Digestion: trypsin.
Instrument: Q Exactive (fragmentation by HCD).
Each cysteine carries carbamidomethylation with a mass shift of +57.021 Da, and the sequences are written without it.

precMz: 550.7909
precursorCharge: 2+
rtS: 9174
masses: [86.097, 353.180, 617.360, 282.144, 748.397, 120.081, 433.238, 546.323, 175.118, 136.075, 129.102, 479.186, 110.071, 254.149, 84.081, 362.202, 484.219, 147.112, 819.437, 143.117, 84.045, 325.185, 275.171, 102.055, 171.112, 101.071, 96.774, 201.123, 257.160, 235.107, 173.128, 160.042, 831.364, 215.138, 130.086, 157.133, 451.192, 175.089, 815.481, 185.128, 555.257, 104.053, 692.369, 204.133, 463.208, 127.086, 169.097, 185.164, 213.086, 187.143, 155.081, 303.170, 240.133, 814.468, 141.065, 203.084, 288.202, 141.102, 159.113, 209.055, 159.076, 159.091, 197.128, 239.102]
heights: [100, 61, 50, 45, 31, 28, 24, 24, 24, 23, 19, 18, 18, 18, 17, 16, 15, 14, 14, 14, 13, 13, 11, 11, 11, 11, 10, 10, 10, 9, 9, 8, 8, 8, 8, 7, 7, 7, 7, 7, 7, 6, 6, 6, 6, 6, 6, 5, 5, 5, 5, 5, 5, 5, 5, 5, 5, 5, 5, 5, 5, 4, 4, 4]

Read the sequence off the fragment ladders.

With m/z 550.7909 and charge 2+, the precursor has a neutral mass of 1099.567 Da.

The y-ion series, read from the C-terminus, with a start of 19.018 (water plus a proton):
y1 147.112: +128.094 = K
y2 275.171: +128.059 = Q
y3 362.202: +87.031 = S
y4 433.238: +71.036 = A
y5 546.323: +113.085 = L/I
y6 617.360: +71.037 = A
y7 748.397: +131.037 = M
y8 819.437: +71.040 = A
From the final y ion to the full peptide (MH+): 281.14 = an unread stretch

b ions, from the N-terminus, starting at a proton (1.007):
b(n) 282.144: +281.137 = an unread stretch
b(n) 353.180: +71.036 = A
b(n) 484.219: +131.039 = M
b(n) 555.257: +71.038 = A

Sequence with mass gaps: [281.137 Da]AMALASQK. Mass does not tell L from I, so L stands for either.

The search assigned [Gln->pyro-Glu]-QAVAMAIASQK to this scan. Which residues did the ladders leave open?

281.137 = [Gln->pyro-Glu]-QAV (calculated 281.138)
Whole peptide: calculated 1099.570 Da, measured 1099.567.

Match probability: 99%
Identified fragments:
* 84.045 = a1
* 84.081 = Imm-K-NH3
* 86.097 = Imm-L/I
* 101.071 = Imm-Q
* 104.053 = Imm-M
* 129.102 = y1-H2O
* 130.086 = y1-NH3
* 141.065 = AS-H2O internal
* 143.117 = AV-CO internal
* 147.112 = y1
* 155.081 = a2
* 157.133 = AI-CO internal
* 159.076 = AS internal
* 171.112 = AV internal
* 175.089 = AM-CO internal
* 185.128 = AI internal
* 203.084 = AM internal
* 254.149 = a3
* 257.160 = y2-H2O
* 275.171 = y2
* 282.144 = b3
* 325.185 = a4
* 353.180 = b4
* 362.202 = y3
* 433.238 = y4
* 484.219 = b5
* 546.323 = y5
* 555.257 = b6
* 617.360 = y6
* 748.397 = y7
* 819.437 = y8